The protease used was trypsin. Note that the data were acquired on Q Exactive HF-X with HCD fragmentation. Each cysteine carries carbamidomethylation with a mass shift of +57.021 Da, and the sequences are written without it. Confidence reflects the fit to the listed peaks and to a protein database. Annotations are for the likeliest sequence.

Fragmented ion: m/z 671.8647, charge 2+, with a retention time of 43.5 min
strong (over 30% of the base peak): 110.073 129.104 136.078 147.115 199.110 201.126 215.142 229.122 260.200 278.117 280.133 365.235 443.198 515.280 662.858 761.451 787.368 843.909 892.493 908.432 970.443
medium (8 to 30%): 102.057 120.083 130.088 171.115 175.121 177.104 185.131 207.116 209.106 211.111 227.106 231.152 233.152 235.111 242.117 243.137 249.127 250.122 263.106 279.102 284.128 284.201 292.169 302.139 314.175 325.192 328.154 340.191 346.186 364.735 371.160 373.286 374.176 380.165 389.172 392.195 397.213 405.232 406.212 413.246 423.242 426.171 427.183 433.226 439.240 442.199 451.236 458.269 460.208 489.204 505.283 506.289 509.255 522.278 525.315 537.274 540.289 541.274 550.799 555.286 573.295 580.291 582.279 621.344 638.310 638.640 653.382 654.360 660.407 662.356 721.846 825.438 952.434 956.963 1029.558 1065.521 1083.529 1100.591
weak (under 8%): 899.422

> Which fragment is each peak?
a1 (102.057), imm H (110.073), y1-H2O (129.104), y1-NH3 (130.088), y1 (147.115), a2 (215.142), b2 (243.137), y2 (260.200), b3 (314.175), y3 (373.286), internal TATD (389.172), a4 (423.242), b4-H2O (433.226), b4 (451.236), y9(2+) (515.280), y10(2+) (550.799), b5 (582.279), y6 (660.407), parent-H2O(2+) (662.858), y7 (761.451), y8 (892.493), b9-H2O (952.434), b9 (970.443), y9 (1029.558), b10-H2O (1065.521), b10 (1083.529), y10 (1100.591)

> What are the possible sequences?
ELAHMTATDILK
P(correct): 0.99
Apparently also in the isolation window: TPEIMFERDESVAYGNR [z=3] - y1 (175.121), b2 (199.110), b3 (328.154), y3 (346.186), y4 (509.255), y5 (580.291)